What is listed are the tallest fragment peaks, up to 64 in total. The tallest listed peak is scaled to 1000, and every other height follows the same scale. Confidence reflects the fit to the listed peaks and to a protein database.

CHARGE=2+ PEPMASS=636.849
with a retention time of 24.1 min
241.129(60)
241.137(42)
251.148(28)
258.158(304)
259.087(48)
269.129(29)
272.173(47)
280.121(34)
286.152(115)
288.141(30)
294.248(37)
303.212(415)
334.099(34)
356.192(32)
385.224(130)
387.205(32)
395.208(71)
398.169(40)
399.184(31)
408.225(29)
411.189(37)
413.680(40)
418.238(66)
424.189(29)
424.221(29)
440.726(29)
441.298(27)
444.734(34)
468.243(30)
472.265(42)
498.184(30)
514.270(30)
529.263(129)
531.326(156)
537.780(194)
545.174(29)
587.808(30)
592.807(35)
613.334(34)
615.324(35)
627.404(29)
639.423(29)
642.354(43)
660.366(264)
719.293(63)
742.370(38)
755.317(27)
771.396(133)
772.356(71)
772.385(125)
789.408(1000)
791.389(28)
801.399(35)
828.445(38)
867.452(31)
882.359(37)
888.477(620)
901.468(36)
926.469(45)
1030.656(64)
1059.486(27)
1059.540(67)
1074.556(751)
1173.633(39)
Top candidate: VVWVEEIDKR [50%] or VVWVEELDKR [50%]
Peak labels (best match):
241.129(60) unknown
241.137(42) unknown
251.148(28) unknown
258.158(304) unknown
259.087(48) unknown
269.129(29) unknown
272.173(47) unknown
280.121(34) unknown
286.152(115) unknown
288.141(30) unknown
294.248(37) unknown
303.212(415) y2
334.099(34) unknown
356.192(32) unknown
385.224(130) b3
387.205(32) unknown
395.208(71) y6 2+
398.169(40) unknown
399.184(31) unknown
408.225(29) unknown
411.189(37) unknown
413.680(40) unknown
418.238(66) y3
424.189(29) unknown
424.221(29) unknown
440.726(29) unknown
441.298(27) unknown
444.734(34) y7 2+
468.243(30) unknown
472.265(42) unknown
498.184(30) unknown
514.270(30) unknown
529.263(129) y8-NH3 2+
531.326(156) y4
537.780(194) y8 2+
545.174(29) unknown
587.808(30) unknown
592.807(35) unknown
613.334(34) b5
615.324(35) unknown
627.404(29) unknown
639.423(29) unknown
642.354(43) y5-H2O
660.366(264) y5
719.293(63) unknown
742.370(38) b6
755.317(27) unknown
771.396(133) y6-H2O
772.356(71) unknown
772.385(125) y6-NH3
789.408(1000) y6
791.389(28) unknown
801.399(35) unknown
828.445(38) unknown
867.452(31) unknown
882.359(37) unknown
888.477(620) y7
901.468(36) unknown
926.469(45) unknown
1030.656(64) unknown
1059.486(27) unknown
1059.540(67) unknown
1074.556(751) y8
1173.633(39) y9

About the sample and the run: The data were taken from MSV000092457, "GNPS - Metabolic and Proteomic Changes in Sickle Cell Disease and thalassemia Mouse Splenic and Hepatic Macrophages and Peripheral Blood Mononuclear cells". Material from Mus musculus was analysed. Conditions of this sample: material: spleen macrophages; health: beta-thalassemia; genotype: Hbbth3/+ (heterozygous beta1/beta2 globin deletion). The proteins had been digested by trypsin. Acquisition was done on timsTOF Pro 2.